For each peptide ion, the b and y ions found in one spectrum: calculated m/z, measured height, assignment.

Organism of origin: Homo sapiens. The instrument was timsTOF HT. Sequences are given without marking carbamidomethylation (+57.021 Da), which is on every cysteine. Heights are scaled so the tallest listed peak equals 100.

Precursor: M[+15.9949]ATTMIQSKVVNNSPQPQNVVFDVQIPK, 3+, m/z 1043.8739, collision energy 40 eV
mass=244.166 ab=56 assignment=y2
mass=320.127 ab=36 assignment=b3
mass=357.250 ab=81 assignment=y3
mass=485.308 ab=56 assignment=y4
mass=504.746 ab=41 assignment=b9(2+)
mass=552.216 ab=79 assignment=b5
mass=584.377 ab=19 assignment=y5
mass=665.300 ab=67 assignment=b6
mass=692.385 ab=69 assignment=y12(2+)
mass=699.404 ab=58 assignment=y6
mass=717.858 ab=38 assignment=b13(2+)
mass=761.374 ab=71 assignment=b14(2+)
mass=793.358 ab=60 assignment=b7
mass=804.941 ab=54 assignment=y14(2+)
mass=809.900 ab=61 assignment=b15(2+)
mass=846.472 ab=36 assignment=y7
mass=848.457 ab=49 assignment=y15(2+)
mass=873.929 ab=29 assignment=b16(2+)
mass=880.390 ab=26 assignment=b8
mass=945.540 ab=24 assignment=y8
mass=962.500 ab=54 assignment=y17(2+)
mass=1008.485 ab=52 assignment=b9
mass=1012.034 ab=34 assignment=y18(2+)
mass=1043.506 ab=40 assignment=b19(2+)
mass=1044.609 ab=49 assignment=y9
mass=1061.568 ab=37 assignment=y19(2+)
mass=1093.041 ab=22 assignment=b20(2+)
mass=1107.554 ab=33 assignment=b10
mass=1142.575 ab=51 assignment=b21(2+)
mass=1158.652 ab=28 assignment=y10
mass=1169.132 ab=66 assignment=y21(2+)
mass=1206.622 ab=28 assignment=b11
mass=1233.161 ab=100 assignment=y22(2+)
mass=1289.703 ab=39 assignment=y23(2+)
mass=1323.157 ab=51 assignment=b24(2+)
mass=1355.223 ab=27 assignment=y24(2+)
mass=1383.763 ab=27 assignment=y12
mass=1434.708 ab=26 assignment=b13
mass=1443.728 ab=29 assignment=b26(2+)
mass=1521.740 ab=22 assignment=b14

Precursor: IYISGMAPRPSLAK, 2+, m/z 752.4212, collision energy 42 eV
mass=277.155 ab=43 assignment=b2
mass=390.239 ab=33 assignment=b3
mass=418.266 ab=43 assignment=y4
mass=477.271 ab=64 assignment=b4
mass=515.319 ab=36 assignment=y5
mass=534.292 ab=29 assignment=b5
mass=665.333 ab=27 assignment=b6
mass=671.420 ab=21 assignment=y6
mass=736.370 ab=32 assignment=b7
mass=768.473 ab=26 assignment=y7
mass=839.510 ab=58 assignment=y8
mass=970.550 ab=44 assignment=y9
mass=1027.572 ab=42 assignment=y10
mass=1114.604 ab=39 assignment=y11
mass=1227.688 ab=100 assignment=y12

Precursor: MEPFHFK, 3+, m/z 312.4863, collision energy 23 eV
mass=261.090 ab=37 assignment=b2
mass=294.181 ab=67 assignment=y2
mass=338.184 ab=100 assignment=y5(2+)
mass=431.240 ab=33 assignment=y3
mass=578.309 ab=61 assignment=y4

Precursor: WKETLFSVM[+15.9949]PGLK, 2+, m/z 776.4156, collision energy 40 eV
mass=315.182 ab=100 assignment=b2
mass=414.271 ab=95 assignment=y4
mass=444.224 ab=31 assignment=b3
mass=658.356 ab=70 assignment=b5
mass=660.375 ab=60 assignment=y6
mass=892.456 ab=78 assignment=b7
mass=894.475 ab=43 assignment=y8
mass=1108.607 ab=42 assignment=y10
mass=1237.650 ab=44 assignment=y11

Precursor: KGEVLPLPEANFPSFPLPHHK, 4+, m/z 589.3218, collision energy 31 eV
mass=284.172 ab=13 assignment=y2
mass=315.166 ab=11 assignment=b3
mass=364.714 ab=15 assignment=y6(2+)
mass=414.235 ab=43 assignment=b4
mass=417.758 ab=17 assignment=b8(2+)
mass=421.231 ab=11 assignment=y3
mass=438.248 ab=24 assignment=y7(2+)
mass=518.283 ab=62 assignment=y4
mass=527.319 ab=100 assignment=b5
mass=530.290 ab=14 assignment=y9(2+)
mass=603.825 ab=10 assignment=y10(2+)
mass=624.372 ab=38 assignment=b6
mass=631.367 ab=19 assignment=y5
mass=648.353 ab=29 assignment=b12(2+)
mass=696.365 ab=18 assignment=y12(2+)
mass=696.880 ab=13 assignment=b13(2+)
mass=728.420 ab=31 assignment=y6
mass=737.456 ab=58 assignment=b7
mass=760.886 ab=37 assignment=y13(2+)
mass=809.412 ab=14 assignment=y14(2+)
mass=875.489 ab=21 assignment=y7
mass=914.481 ab=12 assignment=y16(2+)
mass=962.521 ab=10 assignment=y8
mass=963.551 ab=15 assignment=b9
mass=1034.588 ab=10 assignment=b10
mass=1059.573 ab=23 assignment=y9
mass=1148.631 ab=9 assignment=b11
mass=1206.642 ab=15 assignment=y10
mass=1320.685 ab=6 assignment=y11
mass=1391.722 ab=6 assignment=y12

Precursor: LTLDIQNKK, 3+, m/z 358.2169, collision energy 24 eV
mass=315.700 ab=70 assignment=y5(2+)
mass=389.251 ab=44 assignment=y3
mass=429.756 ab=98 assignment=y7(2+)
mass=517.309 ab=35 assignment=y4
mass=630.393 ab=100 assignment=y5
mass=745.420 ab=81 assignment=y6
mass=858.504 ab=58 assignment=y7

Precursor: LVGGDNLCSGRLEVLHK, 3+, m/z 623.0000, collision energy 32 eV
mass=284.172 ab=77 assignment=y2
mass=397.256 ab=40 assignment=y3
mass=496.324 ab=79 assignment=y4
mass=599.822 ab=54 assignment=y10(2+)
mass=625.367 ab=57 assignment=y5
mass=656.364 ab=75 assignment=y11(2+)
mass=799.409 ab=100 assignment=y14(2+)
mass=827.920 ab=97 assignment=y15(2+)
mass=877.454 ab=50 assignment=y16(2+)
mass=894.552 ab=42 assignment=y7
mass=1371.669 ab=31 assignment=b13

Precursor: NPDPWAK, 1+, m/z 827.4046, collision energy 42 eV
mass=501.282 ab=100 assignment=y4
mass=610.262 ab=62 assignment=b5
mass=616.309 ab=57 assignment=y5
mass=681.299 ab=58 assignment=b6
mass=713.362 ab=94 assignment=y6

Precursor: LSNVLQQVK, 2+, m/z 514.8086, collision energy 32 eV
mass=246.181 ab=16 assignment=y2
mass=315.166 ab=29 assignment=b3
mass=374.240 ab=25 assignment=y3
mass=414.235 ab=19 assignment=b4
mass=502.298 ab=50 assignment=y4
mass=615.382 ab=100 assignment=y5
mass=655.377 ab=18 assignment=b6
mass=714.451 ab=95 assignment=y6
mass=783.436 ab=8 assignment=b7
mass=828.494 ab=25 assignment=y7
mass=915.526 ab=67 assignment=y8